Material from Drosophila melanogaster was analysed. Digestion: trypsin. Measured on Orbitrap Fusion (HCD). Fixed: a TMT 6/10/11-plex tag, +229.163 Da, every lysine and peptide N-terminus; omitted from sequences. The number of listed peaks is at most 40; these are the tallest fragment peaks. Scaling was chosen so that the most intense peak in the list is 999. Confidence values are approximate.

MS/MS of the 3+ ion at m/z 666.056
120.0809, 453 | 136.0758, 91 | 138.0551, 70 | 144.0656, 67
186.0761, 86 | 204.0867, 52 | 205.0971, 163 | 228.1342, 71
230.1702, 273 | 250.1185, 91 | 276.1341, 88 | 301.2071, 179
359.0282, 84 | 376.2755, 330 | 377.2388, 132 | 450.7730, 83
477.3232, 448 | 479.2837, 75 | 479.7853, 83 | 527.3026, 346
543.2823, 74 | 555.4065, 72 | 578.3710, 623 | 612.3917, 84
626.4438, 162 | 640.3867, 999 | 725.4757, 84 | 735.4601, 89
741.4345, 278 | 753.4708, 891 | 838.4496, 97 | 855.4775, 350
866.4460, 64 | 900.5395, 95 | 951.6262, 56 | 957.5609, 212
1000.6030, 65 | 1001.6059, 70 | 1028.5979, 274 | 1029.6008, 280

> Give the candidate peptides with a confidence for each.
APELIFGAINYTTK
Estimated confidence: 99%

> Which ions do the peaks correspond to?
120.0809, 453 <immonium F> | 136.0758, 91 <immonium Y> | 138.0551, 70 <unassigned> | 144.0656, 67 <unassigned>
186.0761, 86 <unassigned> | 204.0867, 52 <unassigned> | 205.0971, 163 <internal FG> | 228.1342, 71 <internal IN>
230.1702, 273 <whole tag> | 250.1185, 91 <unassigned> | 276.1341, 88 <internal FGA> | 301.2071, 179 <b(1)>
359.0282, 84 <unassigned> | 376.2755, 330 <y(1)> | 377.2388, 132 <unassigned> | 450.7730, 83 <unassigned>
477.3232, 448 <y(2)> | 479.2837, 75 <unassigned> | 479.7853, 83 <unassigned> | 527.3026, 346 <b(3)>
543.2823, 74 <unassigned> | 555.4065, 72 <unassigned> | 578.3710, 623 <y(3)> | 612.3917, 84 <a(4)>
626.4438, 162 <unassigned> | 640.3867, 999 <b(4)> | 725.4757, 84 <a(5)> | 735.4601, 89 <b(5)-H2O>
741.4345, 278 <y(4)> | 753.4708, 891 <b(5)> | 838.4496, 97 <y(5)-NH3> | 855.4775, 350 <y(5)>
866.4460, 64 <unassigned> | 900.5395, 95 <b(6)> | 951.6262, 56 <unassigned> | 957.5609, 212 <b(7)>
1000.6030, 65 <a(8)> | 1001.6059, 70 <a(8) iso1> | 1028.5979, 274 <b(8)> | 1029.6008, 280 <b(8) iso1>